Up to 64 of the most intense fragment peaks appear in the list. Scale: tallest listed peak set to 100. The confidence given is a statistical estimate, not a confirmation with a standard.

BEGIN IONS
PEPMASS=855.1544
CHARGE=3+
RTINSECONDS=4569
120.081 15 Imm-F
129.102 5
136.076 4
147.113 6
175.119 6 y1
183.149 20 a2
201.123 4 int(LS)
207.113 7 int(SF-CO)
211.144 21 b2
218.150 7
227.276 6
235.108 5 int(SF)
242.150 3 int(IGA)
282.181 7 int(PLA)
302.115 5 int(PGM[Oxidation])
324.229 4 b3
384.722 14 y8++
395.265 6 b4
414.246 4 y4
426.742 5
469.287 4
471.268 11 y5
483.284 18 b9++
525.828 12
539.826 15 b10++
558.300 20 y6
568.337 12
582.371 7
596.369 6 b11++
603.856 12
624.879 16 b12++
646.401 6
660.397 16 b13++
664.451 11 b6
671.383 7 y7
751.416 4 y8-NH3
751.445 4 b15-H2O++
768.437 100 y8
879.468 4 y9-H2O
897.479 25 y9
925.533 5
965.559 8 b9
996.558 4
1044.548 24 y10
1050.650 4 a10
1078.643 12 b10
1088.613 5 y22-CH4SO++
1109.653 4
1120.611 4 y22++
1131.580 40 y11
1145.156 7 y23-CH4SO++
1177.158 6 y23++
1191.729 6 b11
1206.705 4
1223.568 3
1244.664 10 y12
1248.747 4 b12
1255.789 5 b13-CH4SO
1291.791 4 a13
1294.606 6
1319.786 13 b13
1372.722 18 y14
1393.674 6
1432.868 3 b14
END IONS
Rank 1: LPLALRPGM[Oxidation]LIGALSFEPLSGPAAR [near certain]
Mods: oxidation on M9
Formula: C117H195N31O31S
Precursor error: +2.2 ppm
Share of listed intensity explained: 83%
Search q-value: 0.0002
Neutral mass: 2562.441 Da
Residues the ladder does not order: L1-P2, L5-R6, P7-M9, P22-A24

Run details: For digestion, trypsin was used. Method used for fragmentation: HCD.